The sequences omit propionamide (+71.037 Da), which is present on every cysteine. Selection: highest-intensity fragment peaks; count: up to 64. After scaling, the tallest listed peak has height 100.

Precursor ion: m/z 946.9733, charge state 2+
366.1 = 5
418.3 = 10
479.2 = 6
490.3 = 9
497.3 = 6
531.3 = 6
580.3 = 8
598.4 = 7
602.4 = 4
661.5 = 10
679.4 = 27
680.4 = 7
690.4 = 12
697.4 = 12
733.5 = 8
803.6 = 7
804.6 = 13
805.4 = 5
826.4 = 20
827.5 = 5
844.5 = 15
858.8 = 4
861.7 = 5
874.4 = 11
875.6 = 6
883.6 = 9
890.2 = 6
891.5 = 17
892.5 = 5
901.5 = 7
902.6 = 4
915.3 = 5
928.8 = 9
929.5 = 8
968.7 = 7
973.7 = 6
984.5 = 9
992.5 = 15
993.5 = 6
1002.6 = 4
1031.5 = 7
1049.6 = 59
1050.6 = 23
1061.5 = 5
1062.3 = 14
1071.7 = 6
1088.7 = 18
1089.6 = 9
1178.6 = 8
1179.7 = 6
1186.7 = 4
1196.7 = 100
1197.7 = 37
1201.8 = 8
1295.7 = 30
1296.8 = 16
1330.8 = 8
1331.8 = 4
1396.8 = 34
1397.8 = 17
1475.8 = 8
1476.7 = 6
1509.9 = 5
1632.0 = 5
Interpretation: NM[+15.9949]DGEELDVALTVFPVK
Probability correct: 90%
Modifications: oxidation on M2; Elemental formula: C83H133N19O29S; Explained intensity: 16%; Cleavages seen: 10 of 16; Observed mass: 1891.932 Da; Order not shown by the fragments: D3-E5, T12-V13, F14-K17
Identified fragments:
490.3	y4
690.4	y6
803.6	y7
874.4	y8
973.7	y9
1088.7	y10
1201.8	y11
1330.8	y12
1632.0	y15
890.2	y16^2+
1071.7	y10-NH3
1186.7	b11-NH3
1062.3	a10
1089.6	y10 M+1
1331.8	y12 M+1

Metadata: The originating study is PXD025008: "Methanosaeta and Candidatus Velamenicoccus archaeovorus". Sample details: run type: fraction series; organism: Methanosaeta and Candidatus Velamenicoccus archaeovorus (enrichment culture); material: cells; medium: methanogenic medium with limonene as carbon source; extract: 10 000 S pellet (10kS cells); fraction: gel slice 02. Proteolytic enzyme: trypsin. Spectra were acquired by CID fragmentation; the instrument was LTQ Orbitrap Velos. Expect fragment mass errors of up to 0.5 m/z.